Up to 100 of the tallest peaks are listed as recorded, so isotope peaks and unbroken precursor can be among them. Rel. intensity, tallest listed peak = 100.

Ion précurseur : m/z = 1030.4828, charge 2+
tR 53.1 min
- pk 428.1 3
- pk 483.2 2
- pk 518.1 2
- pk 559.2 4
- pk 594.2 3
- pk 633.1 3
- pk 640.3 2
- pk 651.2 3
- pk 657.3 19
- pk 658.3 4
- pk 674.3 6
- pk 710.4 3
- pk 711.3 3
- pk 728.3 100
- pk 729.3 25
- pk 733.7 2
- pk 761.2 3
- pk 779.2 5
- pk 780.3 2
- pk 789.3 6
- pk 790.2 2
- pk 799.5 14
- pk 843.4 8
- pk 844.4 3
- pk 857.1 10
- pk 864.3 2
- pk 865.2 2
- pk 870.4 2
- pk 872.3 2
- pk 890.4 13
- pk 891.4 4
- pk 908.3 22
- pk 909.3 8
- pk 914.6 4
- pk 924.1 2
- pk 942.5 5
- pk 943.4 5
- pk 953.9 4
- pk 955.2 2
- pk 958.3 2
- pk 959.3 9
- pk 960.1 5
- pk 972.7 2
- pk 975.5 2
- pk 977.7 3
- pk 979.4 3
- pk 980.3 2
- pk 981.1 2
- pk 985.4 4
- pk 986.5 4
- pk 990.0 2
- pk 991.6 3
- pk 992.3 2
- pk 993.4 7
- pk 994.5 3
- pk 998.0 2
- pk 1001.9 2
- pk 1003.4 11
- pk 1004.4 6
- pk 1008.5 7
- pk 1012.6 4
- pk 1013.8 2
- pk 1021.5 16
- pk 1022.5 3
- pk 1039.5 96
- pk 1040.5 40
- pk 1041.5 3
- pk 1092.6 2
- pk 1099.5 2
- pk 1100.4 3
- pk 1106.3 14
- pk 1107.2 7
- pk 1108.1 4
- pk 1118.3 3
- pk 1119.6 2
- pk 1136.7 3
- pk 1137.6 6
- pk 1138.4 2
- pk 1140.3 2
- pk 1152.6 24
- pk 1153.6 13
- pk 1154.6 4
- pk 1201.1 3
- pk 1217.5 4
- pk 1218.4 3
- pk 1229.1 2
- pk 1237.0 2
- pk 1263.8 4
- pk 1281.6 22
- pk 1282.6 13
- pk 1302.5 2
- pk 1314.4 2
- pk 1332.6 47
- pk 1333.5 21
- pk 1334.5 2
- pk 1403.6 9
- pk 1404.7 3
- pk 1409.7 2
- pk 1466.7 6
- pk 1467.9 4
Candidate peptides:
#1 TMDDMGKEIPVDAPWQAR (confidence 99%)
Modifications: none | Elemental formula: C88H138N24O29S2 | Calculated monoisotopic mass: 2058.9503 Da | Observed mass: 2058.951 Da | Order taken from the database: T1-D3, P14-R18
Peak labels: 728.3 -> y6, 1039.5 -> y9, 1332.6 -> b12, 1040.5 -> y9 isotope, 729.3 -> y6 isotope, 1152.6 -> y10, 1281.6 -> y11, 908.3 -> b8, 1333.5 -> b12 isotope, 657.3 -> y5, 799.5 -> y14^2, 1282.6 -> y11 isotope, 890.4 -> b8-H2O, 1153.6 -> y10 isotope, 1003.4 -> b9-H2O, 857.1 -> y15^2, 1403.6 -> b13, 843.4 -> y7, 909.3 -> b8 isotope, 993.4 -> a9, 1466.7 -> y13, 779.2 -> b7, 942.5 -> y8, 658.3 -> y5 isotope, 1217.5 -> b11, 1467.9 -> y13 isotope, 710.4 -> y6-H2O, 1218.4 -> b11 isotope, 1404.7 -> b13 isotope, 633.1 -> b6-H2O, 1100.4 -> b10-H2O, 844.4 -> y7 isotope, 651.2 -> b6, 761.2 -> b7-H2O, 594.2 -> b5, 1409.7 -> y12, 780.3 -> b7 isotope

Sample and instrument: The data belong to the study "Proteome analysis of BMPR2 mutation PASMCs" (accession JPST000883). In terms of species, the sample is from Mus musculus. Digestion protease: trypsin. The peptides were measured on Orbitrap Fusion ETD. Fragments were measured at unit resolution, so match them within 0.5 m/z.